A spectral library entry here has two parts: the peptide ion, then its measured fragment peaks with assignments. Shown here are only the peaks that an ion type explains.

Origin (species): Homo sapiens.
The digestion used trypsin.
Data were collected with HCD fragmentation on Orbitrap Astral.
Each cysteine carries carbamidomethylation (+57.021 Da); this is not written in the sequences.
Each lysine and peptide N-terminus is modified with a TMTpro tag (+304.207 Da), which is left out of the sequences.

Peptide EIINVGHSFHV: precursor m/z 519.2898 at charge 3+
110.0708 66 immonium H
120.0803 6 immonium F
167.0931 6 internal GH-CO
195.0867 8 internal GH
225.0979 6 internal HS
255.1447 18 y2
264.1078 7 internal GHS-H2O
282.1201 5 internal GHS
285.1342 7 internal FH
305.2123 5 cleaved tag
372.1652 11 internal HSF
381.1851 6 internal VGHS
402.2139 8 y3
406.2599 6 a1
434.2555 88 b1
489.2438 11 y4
509.2252 9 internal HSFH
547.3395 100 b2
568.8202 16 b8-H2O(2+)
642.3569 9 b9-H2O(2+)
660.4214 33 b3
683.3228 16 y6
746.4713 7 a4
774.4673 35 b4
782.3954 5 y7
896.4379 6 y8
930.5569 16 b6
How sure: 0.99

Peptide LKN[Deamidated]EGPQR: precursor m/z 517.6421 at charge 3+
158.0924 9 y1-NH3
175.1183 67 y1
383.2021 11 y3-NH3
418.2996 13 b1
425.8025 10 b2(2+)
440.2242 9 y4-NH3
457.2505 79 y4
483.3156 70 b3(2+)
547.8356 24 b4(2+)
568.2827 12 y5-H2O
576.3474 44 b5(2+)
586.2934 100 y5
688.9028 22 b7(2+)
How sure: 0.99